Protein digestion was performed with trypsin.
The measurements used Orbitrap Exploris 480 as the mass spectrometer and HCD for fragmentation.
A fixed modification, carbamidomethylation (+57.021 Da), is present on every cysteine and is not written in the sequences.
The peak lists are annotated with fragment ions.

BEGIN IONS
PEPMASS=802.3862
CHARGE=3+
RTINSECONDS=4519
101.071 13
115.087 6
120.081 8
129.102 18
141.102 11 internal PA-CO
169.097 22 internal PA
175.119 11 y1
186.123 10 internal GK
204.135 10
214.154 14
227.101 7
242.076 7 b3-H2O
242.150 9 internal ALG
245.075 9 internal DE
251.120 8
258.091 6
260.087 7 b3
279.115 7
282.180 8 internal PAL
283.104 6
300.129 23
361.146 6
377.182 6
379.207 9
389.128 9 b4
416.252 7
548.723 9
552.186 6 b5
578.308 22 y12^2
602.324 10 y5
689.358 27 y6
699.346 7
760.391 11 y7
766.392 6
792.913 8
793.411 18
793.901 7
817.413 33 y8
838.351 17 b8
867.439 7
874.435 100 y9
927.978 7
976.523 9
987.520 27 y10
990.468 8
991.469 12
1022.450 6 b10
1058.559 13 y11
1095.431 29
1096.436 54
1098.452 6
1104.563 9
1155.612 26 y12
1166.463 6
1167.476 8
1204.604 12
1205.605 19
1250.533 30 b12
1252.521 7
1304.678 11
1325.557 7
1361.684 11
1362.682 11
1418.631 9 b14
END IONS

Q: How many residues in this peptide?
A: A total of 24 residues.

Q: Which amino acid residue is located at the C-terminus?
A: Arginine, R.

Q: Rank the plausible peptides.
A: GSDEYTGKPSPMPALGGASAENLR, very strong, 99%

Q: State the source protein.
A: Nucleotidyltransferase-like domain-containing protein (pRL110209, Q1M6H7, Rhizobium johnstonii), residues 213 to 236 (other genes whose proteins hold it: 1).

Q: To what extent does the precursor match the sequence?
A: Calculated m/z: 802.3849; error: +1.6 ppm.